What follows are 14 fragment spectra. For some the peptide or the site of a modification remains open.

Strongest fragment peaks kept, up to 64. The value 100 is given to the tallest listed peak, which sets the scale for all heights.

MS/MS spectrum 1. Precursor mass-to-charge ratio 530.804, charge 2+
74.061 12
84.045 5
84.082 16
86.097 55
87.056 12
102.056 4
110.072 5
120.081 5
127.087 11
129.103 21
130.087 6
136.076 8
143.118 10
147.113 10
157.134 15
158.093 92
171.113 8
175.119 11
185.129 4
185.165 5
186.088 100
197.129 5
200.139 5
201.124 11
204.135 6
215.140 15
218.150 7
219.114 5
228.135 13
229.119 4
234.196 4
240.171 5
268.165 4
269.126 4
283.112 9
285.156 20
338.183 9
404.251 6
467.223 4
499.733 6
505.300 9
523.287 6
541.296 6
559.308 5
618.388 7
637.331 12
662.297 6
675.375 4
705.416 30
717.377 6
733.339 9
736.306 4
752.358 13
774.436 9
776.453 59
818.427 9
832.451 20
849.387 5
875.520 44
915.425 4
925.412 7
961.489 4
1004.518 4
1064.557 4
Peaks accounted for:
147.113,y1 +K
218.150,y2 +A
404.251,y4 +SV
505.300,y5 +T
618.388,y6 +L
705.416,y7 +S
776.453,y8 +A
875.520,y9 +V
186.088,b2 +[+57.0215]-GA
285.156,b3 +V
129.103,y1-H2O
130.087,y1-NH3
200.139,y2-H2O
201.124,y2-NH3
338.183,b4-H2O
87.056,a1
158.093,a2
143.118,AV-CO internal
171.113,AV internal
197.129,LT-H2O internal
215.140,LT internal
74.061,imm T
84.082,imm K-NH3
86.097,imm L/I
Peptide: [+57.0215]-GAVASLTSVAK, 65%

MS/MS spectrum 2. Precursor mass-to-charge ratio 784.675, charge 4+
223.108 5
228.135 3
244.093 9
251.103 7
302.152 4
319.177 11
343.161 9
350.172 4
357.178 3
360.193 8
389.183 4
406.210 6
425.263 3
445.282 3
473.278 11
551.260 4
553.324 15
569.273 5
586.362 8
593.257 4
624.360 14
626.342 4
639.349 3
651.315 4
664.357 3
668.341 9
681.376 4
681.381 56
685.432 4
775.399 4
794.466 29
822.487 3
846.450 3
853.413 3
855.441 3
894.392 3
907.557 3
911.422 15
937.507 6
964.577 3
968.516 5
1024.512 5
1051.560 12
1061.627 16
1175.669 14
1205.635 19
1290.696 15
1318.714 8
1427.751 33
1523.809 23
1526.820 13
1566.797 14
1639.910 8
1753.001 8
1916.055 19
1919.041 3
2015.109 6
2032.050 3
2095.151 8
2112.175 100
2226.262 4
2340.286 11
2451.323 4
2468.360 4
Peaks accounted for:
425.263,y3 +HLR
553.324,y5 +GA
624.360,y6 +A
681.381,y7 +G
794.466,y8 +L
907.557,y9 +L
964.577,y10 +G
1061.627,y11 +P
1175.669,y12 +N
1290.696,y13 +D
1427.751,y14 +H
1526.820,y15 +V
1639.910,y16 +I
1753.001,y17 +L
1916.055,y18 +Y
2015.109,y19 +V
2112.175,y20 +P
2340.286,y22 +DI
2468.360,y23 +Q
319.177,b2 +[+43.0058]-FK
406.210,b3 +S
569.273,b4 +Y
668.341,b5 +V
911.422,b7 +QD
1024.512,b8 +I
664.357,y7-NH3
2095.151,y20-NH3
2451.323,y23-NH3
302.152,b2-NH3
389.183,b3-NH3
551.260,b4-H2O
651.315,b5-NH3
846.450,b14-NH3(2+)
223.108,SY-CO internal
228.135,VQ internal
244.093,QD internal
251.103,SY internal
343.161,VQD internal
350.172,SYV internal
357.178,QDI internal
360.193,PVY internal
473.278,IPVY internal
586.362,PVYLI internal
685.432,PVYLIV internal
Peptide: [+43.0058]-FKSYVQDIPVYLIVHDNPGLLGAGAHLR, 45%; FK[+43.0058]SYVQDIPVYLIVHDNPGLLGAGAHLR, 45%
Same sequence; the site is what is uncertain.

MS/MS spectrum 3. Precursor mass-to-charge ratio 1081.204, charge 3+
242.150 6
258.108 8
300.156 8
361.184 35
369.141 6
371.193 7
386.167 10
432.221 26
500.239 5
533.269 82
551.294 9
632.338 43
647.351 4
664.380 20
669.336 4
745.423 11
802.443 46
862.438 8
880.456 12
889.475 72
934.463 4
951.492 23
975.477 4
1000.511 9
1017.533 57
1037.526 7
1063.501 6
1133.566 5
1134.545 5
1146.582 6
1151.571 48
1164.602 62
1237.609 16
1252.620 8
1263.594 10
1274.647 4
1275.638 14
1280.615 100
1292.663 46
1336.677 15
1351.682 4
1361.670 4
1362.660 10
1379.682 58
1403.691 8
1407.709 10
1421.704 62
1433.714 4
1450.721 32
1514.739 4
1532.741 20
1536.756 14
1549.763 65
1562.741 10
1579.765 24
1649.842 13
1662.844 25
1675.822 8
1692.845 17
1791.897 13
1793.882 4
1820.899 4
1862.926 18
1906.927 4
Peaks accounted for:
361.184,y3 +GER
432.221,y4 +A
533.269,y5 +T
632.338,y6 +V
745.423,y7 +L
802.443,y8 +G
889.475,y9 +S
1017.533,y10 +Q
1164.602,y11 +F
1292.663,y12 +Q
1421.704,y13 +E
1549.763,y14 +Q
1662.844,y15 +I
1791.897,y16 +E
1862.926,y17 +A
551.294,b4
664.380,b5 +I
880.456,b7 +SE
951.492,b8 +A
1151.571,b10 +EA
1280.615,b11 +E
1379.682,b12 +V
1450.721,b13 +A
1579.765,b14 +E
1692.845,b15 +I
1820.899,b16 +Q
975.477,b17(2+) +E
1000.511,y10-NH3
1274.647,y12-H2O
1275.638,y12-NH3
1403.691,y13-H2O
1532.741,y14-NH3
647.351,b5-NH3
862.438,b7-H2O
934.463,b8-NH3
1063.501,b9-NH3
1133.566,b10-H2O
1134.545,b10-NH3
1263.594,b11-NH3
1361.670,b12-H2O
1362.660,b12-NH3
1562.741,b14-NH3
1675.822,b15-NH3
1252.620,a11
1351.682,a12
242.150,IQ internal
258.108,QE internal
300.156,AEV internal
371.193,EIQ internal
386.167,QEQ internal
500.239,EIQE internal
Peptide: K[+43.0058]HEIISEAEAEVAEIQEQFQSGLVTAGER, 80%; [+43.0058]-KHEIISEAEAEVAEIQEQFQSGLVTAGER, 5%
Same sequence; the site is what is uncertain.

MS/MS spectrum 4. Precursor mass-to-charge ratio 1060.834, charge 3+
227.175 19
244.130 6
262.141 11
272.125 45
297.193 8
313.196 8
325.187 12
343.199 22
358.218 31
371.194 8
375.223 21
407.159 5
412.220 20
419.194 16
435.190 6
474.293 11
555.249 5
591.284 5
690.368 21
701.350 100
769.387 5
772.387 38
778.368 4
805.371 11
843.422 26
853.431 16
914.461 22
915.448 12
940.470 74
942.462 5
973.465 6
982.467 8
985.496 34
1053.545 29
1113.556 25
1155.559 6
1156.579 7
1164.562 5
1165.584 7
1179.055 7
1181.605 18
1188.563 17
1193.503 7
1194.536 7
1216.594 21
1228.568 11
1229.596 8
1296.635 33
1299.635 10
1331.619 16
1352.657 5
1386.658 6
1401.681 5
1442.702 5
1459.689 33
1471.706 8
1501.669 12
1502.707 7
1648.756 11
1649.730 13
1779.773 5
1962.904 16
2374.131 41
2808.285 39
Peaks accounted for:
262.141,y2 +DK
375.223,y3 +L
474.293,y4 +V
690.368,y6 +SE
853.431,y7 +Y
940.470,y8 +S
1053.545,y9 +L
1181.605,y10 +Q
1296.635,y11 +D
1459.689,y12 +Y
1962.904,y17
2374.131,y21
2808.285,y25
272.125,b3 +VDG
371.194,b4 +V
805.371,b8
973.465,b10 +PA
1216.594,b12 +KD
1471.706,b15 +PSA
1179.055,y21-NH3(2+)
778.368,b16-NH3(2+)
244.130,a3
343.199,a4
297.193,PAK internal
407.159,YDQ internal
412.220,DPAK internal
419.194,DGVF internal
435.190,FTAD internal
Peptide: VDGVFTADPAKDPSATM[+15.9949]YDQLSYSEVLDK via the M+2 peak, 99%
Modifications: oxidation on M17; Residues the ladder does not order: V1-G3, F5-D8, P9-A10, K11-D12, P13-A15, T16-M17, S24-E25, D28-K29

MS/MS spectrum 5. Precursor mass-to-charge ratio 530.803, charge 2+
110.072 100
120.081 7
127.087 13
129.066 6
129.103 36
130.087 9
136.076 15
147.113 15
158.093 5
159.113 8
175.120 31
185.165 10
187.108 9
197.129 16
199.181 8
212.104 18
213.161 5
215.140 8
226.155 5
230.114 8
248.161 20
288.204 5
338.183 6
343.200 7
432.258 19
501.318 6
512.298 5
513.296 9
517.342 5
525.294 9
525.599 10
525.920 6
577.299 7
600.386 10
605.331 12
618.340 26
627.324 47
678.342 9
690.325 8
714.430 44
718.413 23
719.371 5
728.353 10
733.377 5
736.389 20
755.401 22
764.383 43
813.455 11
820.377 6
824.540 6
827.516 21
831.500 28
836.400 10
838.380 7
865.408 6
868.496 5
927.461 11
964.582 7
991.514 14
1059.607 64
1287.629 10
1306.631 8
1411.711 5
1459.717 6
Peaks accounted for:
147.113,y1 +K
248.161,y2 +T
605.331,y5 +NKD
718.413,y6 +I
831.500,y7 +L
230.114,b2 +[+43.0058]-SV
343.200,b3 +L
813.455,b7
129.103,y1-H2O
130.087,y1-NH3
212.104,b2-H2O
Peptide: [+43.0058]-SVLINKDTK, 85%
Modifications: carbamylation on the N-terminus; Residues the ladder does not order: S1-V2, N5-D7

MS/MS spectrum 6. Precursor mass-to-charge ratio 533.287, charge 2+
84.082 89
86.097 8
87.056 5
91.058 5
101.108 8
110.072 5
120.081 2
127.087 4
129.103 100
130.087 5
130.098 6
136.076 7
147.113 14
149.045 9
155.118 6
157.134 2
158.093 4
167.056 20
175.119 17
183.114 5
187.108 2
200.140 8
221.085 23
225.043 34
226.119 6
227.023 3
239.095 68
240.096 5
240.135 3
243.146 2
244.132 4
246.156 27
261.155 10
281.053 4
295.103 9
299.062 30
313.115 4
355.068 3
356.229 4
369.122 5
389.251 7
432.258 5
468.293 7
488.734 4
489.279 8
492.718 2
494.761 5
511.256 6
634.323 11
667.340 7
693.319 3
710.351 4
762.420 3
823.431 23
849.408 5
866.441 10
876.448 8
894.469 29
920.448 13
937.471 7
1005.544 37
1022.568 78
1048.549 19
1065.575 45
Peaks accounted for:
147.113,y1 +K
261.155,y2 +N
432.258,y3 +K[+43.0058]
710.351,y5 +YD
866.441,y7 +GV
937.471,y8 +A
200.140,b2 +KA
356.229,b4 +GV
634.323,b6 +YD
129.103,y1-H2O
130.087,y1-NH3
243.146,y2-H2O
244.132,y2-NH3
693.319,y5-NH3
849.408,y7-NH3
920.448,y8-NH3
183.114,b2-NH3
240.135,b3-NH3
101.108,a1
1065.575,p
84.082,imm K-NH3
87.056,imm N
136.076,imm Y
Peptide: KAGVYDK[+43.0058]NK, 40%

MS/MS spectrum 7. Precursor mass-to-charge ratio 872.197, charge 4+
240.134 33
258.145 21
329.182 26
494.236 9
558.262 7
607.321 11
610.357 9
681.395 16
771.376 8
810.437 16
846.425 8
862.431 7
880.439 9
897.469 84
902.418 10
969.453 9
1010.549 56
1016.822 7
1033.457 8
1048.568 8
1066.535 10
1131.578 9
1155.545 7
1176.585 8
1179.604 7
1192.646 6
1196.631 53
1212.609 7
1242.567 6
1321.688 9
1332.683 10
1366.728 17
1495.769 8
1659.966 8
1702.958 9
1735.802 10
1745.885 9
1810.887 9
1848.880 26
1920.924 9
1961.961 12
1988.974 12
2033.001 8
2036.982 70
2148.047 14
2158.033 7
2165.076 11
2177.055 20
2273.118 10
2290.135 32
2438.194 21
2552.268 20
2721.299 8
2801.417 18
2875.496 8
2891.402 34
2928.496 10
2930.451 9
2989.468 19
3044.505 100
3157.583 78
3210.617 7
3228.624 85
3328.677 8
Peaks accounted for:
610.357,y5
681.395,y6 +A
810.437,y7 +E
897.469,y8 +S
1010.549,y9 +L
1196.631,y10 +W
1366.728,y12 +GL
1495.769,y13 +E
1810.887,y16 +GEE
2036.982,y18 +PE
2165.076,y19 +K
2438.194,y21 +SW
1332.683,y23(2+) +LL
2801.417,y24 +H
3044.505,y27 +N[+0.9840]GA
3157.583,y28 +L
3228.624,y29 +A
258.145,b3 +ASV
329.182,b4 +A
1321.688,b13
2177.055,b21
2290.135,b22 +L
880.439,y8-NH3
1179.604,y10-NH3
2148.047,y19-NH3
3210.617,y29-H2O
240.134,b3-H2O
2273.118,b22-NH3
Peptide: ASVALN[+0.9840]GAHLLSWKPEGEEEGLWLSEATSFKK, 90%
Modifications: deamidation on N6; Residues the ladder does not order: A1-V3, N6-A8, S12-W13, P15-E16, G17-E19, T28-K32

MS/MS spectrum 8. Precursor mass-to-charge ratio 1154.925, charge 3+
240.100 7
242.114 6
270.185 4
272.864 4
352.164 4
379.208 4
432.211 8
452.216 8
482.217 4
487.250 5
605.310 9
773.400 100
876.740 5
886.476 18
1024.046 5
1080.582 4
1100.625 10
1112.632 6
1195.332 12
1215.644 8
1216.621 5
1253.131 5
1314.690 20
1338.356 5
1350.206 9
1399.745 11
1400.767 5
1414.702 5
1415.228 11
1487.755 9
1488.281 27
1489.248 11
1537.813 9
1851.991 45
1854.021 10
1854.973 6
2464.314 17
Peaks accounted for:
379.208,y3 +FGR
605.310,y5 +PE
773.400,y7 +PA
886.476,y8 +L
1100.625,y10 +TL
1215.644,y11 +D
1399.745,y13 +AL
1851.991,y17
2464.314,y23
1487.755,y27(2+)
487.250,b5
242.114,b3-H2O
Peptide: GTTQVFEAYSAFIGHPQQVALDTLLPAPEFGR via the M+2 peak, 90%
Modifications: none; Residues the ladder does not order: G1-V5, F6-Y9, S10-H15, P16-V19, A20-L21, T23-L24, P26-A27, P28-E29, F30-R32

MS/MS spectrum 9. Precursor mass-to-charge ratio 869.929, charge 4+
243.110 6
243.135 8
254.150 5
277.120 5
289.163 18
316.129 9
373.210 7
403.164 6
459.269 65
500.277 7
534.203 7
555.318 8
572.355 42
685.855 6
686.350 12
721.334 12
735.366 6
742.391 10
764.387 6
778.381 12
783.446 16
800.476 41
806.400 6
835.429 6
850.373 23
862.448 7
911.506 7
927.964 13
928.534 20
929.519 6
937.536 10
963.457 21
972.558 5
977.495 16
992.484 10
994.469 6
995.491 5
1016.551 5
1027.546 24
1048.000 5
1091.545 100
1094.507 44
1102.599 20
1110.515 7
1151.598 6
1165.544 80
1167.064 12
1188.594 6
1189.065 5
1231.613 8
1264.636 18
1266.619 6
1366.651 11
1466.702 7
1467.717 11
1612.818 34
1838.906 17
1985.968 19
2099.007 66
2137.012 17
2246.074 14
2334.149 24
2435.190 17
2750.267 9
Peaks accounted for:
289.163,y3 +GGR
459.269,y5 +GL
572.355,y6 +I
800.476,y8 +GK[+43.0058]
928.534,y10 +GA
1102.599,y12 +SS
2334.149,y23
243.135,b2 +LE
500.277,b4 +KE
742.391,b6 +IE
685.855,b11(2+)
1612.818,b13 +LE
835.429,b14(2+) +G
927.964,b16(2+) +GQ
992.484,b17(2+) +E
2099.007,b18 +D
2246.074,b19 +F
555.318,y6-NH3
783.446,y8-NH3
911.506,y10-NH3
243.110,GGQ internal
277.120,FE internal
Peptide: LEKEIETYHNLLEGGQEDFESSGAGK[+43.0058]IGLGGR, 90%
Modifications: carbamylation on K26; Residues the ladder does not order: L1-E2, K3-E4, I5-E6, T7-H9, N10-L11, L12-E13, G15-Q16, G23-A24, G25-K26, G28-L29, G30-R32

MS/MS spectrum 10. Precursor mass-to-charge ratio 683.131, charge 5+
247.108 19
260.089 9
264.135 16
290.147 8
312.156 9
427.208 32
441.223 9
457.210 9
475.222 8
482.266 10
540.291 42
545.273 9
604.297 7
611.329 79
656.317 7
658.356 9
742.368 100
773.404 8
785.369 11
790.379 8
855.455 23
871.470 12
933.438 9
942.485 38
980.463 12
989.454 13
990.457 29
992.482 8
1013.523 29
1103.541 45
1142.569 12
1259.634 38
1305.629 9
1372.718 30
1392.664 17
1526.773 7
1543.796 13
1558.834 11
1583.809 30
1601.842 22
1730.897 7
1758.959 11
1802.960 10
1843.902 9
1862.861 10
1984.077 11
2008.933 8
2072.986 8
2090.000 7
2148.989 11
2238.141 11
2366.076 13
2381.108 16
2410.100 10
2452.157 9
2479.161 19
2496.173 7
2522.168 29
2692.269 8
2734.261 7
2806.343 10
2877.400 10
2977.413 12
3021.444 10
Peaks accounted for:
290.147,y2 +DR
427.208,y3 +H
540.291,y4 +L
611.329,y5 +A
742.368,y6 +M
855.455,y7 +L
942.485,y8 +S
1013.523,y9 +A
1142.569,y10 +E
1305.629,y11 +Y
1392.664,y12 +S
2410.100,y19
3021.444,y25
475.222,b4-NH3
545.273,b5-H2O
658.356,b6-H2O
871.470,b8-H2O
2090.000,b17-NH3
2381.108,b19-H2O
2452.157,b20-H2O
264.135,a2
Peptide: QYVTALNVIHYMHDK[+43.0058]YSYEASLMALHDR, 35%

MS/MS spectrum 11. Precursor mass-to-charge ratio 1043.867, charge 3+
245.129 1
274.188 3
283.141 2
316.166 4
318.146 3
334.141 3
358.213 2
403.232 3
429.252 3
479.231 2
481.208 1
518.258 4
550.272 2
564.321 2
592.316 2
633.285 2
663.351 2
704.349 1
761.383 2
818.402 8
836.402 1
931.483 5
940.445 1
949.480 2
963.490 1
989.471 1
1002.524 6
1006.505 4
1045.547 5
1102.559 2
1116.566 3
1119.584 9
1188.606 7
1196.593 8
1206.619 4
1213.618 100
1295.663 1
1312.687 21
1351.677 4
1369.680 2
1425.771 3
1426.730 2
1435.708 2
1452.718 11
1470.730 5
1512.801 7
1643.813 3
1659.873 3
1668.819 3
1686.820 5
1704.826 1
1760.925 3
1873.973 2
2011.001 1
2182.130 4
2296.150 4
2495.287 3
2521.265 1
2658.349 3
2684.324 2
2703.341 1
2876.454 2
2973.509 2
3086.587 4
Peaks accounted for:
274.188,y2 +VR
403.232,y3 +E
518.258,y4 +D
633.285,y5 +D
761.383,y6 +K
818.402,y7 +G
931.483,y8 +L
1002.524,y9 +A
1116.566,y10 +N
1213.618,y11 +P
1312.687,y12 +V
1425.771,y13 +I
1512.801,y14 +S
1659.873,y15 +F
1760.925,y16 +T
2011.001,y18 +SY
2296.150,y21 +DGI
358.213,b3 +LPF
429.252,b4 +A
592.316,b5 +Y
663.351,b6 +A
949.480,b8 +K[+43.0058]D
1006.505,b9 +G
1119.584,b10 +I
1206.619,b11 +S
1369.680,b12 +Y
1470.730,b13 +T
1704.826,b15 +FS
550.272,y10-NH3(2+)
1196.593,y11-NH3
1295.663,y12-NH3
2521.265,y23-NH3
2684.324,y24-NH3
989.471,b9-NH3
1102.559,b10-NH3
1188.606,b11-H2O
1351.677,b12-H2O
1452.718,b13-H2O
1686.820,b15-H2O
564.321,a5
245.129,PF internal
283.141,PNA internal
316.166,PFA internal
479.231,PFAY internal
Peptide: LPFAYAK[+43.0058]DGISYTFSIVPNALGKDDEVR, 45%; [+43.0058]-LPFAYAKDGISYTFSIVPNALGKDDEVR, 5%
Same sequence; the site is what is uncertain.

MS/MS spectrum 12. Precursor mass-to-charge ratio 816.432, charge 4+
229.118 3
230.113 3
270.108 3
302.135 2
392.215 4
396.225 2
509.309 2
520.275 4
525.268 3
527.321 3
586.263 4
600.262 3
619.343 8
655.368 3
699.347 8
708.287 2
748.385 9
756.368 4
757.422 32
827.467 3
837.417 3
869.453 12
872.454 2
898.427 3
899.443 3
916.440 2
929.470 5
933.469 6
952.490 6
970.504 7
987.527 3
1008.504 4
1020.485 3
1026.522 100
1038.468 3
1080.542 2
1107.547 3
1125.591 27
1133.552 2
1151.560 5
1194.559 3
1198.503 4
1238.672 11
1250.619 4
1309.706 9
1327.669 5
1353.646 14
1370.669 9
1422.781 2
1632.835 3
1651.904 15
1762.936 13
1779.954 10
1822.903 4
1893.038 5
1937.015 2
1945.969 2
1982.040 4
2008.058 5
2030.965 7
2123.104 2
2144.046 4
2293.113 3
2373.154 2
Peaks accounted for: nothing assigned
Peptide: unassigned

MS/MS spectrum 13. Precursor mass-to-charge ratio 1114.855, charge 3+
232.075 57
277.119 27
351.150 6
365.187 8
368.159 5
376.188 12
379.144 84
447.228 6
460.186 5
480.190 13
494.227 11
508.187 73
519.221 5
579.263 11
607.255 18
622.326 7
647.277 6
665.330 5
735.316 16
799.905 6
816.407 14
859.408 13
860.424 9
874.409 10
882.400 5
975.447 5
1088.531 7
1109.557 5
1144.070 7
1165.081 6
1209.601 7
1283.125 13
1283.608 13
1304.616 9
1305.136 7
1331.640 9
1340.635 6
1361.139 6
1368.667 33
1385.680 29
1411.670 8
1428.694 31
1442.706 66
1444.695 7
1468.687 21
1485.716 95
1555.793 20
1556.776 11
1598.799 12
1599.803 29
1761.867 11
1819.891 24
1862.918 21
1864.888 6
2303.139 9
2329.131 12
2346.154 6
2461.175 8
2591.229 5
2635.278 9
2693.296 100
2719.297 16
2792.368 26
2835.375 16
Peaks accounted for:
365.187,y3 +SMK
494.227,y4 +E
665.330,y5 +K[+43.0058]
859.408,y7 +GH
1331.640,y12
1428.694,y13 +P
1485.716,y14 +G
1598.799,y15 +L
799.905,y15(2+)
1761.867,y16 +Y
1862.918,y17 +T
1109.557,y21(2+)
2346.154,y22 +Q
2461.175,y23 +D
1304.616,y24(2+) +F
1368.667,y26(2+) +GA
2835.375,y27 +V
232.075,b2 +C[+57.0215]A
379.144,b3 +F
508.187,b4 +E
607.255,b5 +V
735.316,b7 +GA
1411.670,y13-NH3
1468.687,y14-NH3
2329.131,y22-NH3
2591.229,y24-NH3
2719.297,y26-NH3
351.150,a3
480.190,a4
579.263,a5
277.119,FE internal
376.188,FEV internal
447.228,AFEV internal
519.221,K[+43.0058]ESM internal
Peptide: C[+57.0215]AFEVGAFDQGAQVTYLGPSGSQIGHK[+43.0058]ESMK, 85%
Modifications: carbamidomethylation on C1 and carbamylation on K27; Residues the ladder does not order: C1-A2, G6-A7, G11-V14, S20-I24, G25-H26, S29-K31

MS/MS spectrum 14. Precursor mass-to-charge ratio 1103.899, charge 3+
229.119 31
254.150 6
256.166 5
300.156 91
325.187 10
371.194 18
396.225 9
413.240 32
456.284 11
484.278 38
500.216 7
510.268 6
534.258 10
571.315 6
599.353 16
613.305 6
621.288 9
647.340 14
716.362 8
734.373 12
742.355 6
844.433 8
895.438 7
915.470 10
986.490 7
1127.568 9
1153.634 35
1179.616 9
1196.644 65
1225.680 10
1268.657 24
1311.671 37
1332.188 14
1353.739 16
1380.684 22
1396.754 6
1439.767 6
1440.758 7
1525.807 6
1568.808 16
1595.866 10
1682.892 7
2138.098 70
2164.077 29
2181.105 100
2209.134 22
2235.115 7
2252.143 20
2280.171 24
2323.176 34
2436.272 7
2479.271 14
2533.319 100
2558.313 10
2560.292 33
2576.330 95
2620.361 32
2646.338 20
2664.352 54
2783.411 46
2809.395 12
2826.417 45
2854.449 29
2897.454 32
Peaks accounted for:
510.268,y4
844.433,y6 +YK[+43.0058]
915.470,y7 +A
1196.644,y10 +PLA
1311.671,y11 +D
1439.767,y12 +K
1568.808,y13 +E
2181.105,y18
2252.143,y19 +A
2323.176,y20 +A
2479.271,y22 +GV
2576.330,y23 +P
1332.188,y24(2+) +S
2826.417,y25 +Y
2897.454,y26 +A
229.119,b2 +DL
300.156,b3 +A
413.240,b4 +L
484.278,b5 +A
647.340,b6 +Y
734.373,b7 +S
1179.616,y10-NH3
2164.077,y18-NH3
2235.115,y19-NH3
2558.313,y23-H2O
2646.338,y24-NH3
2809.395,y25-NH3
716.362,b7-H2O
2783.411,b26-NH3
456.284,a5
254.150,PGV internal
256.166,ALA internal
325.187,PGVA internal
396.225,PGVAA internal
500.216,PC[+57.0215]LE internal
613.305,PC[+57.0215]LEI internal
Peptide: DLALAYSPGVAAPC[+57.0215]LEIEKDPLAAYK[+43.0058]YTAR, 80%

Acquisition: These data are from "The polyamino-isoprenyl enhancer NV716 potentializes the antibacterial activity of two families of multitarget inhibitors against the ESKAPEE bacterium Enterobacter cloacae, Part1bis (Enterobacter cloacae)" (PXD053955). In terms of species, the sample is from Enterobacter cloacae. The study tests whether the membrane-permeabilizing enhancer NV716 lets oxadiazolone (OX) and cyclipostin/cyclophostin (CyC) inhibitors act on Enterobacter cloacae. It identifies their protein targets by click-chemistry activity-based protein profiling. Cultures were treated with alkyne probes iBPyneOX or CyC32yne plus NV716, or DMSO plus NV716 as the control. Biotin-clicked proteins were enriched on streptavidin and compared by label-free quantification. The protease here was trypsin. Tandem mass spectra were obtained on Q Exactive Plus. The software merged each recognised isotope cluster into one peak at charge 1.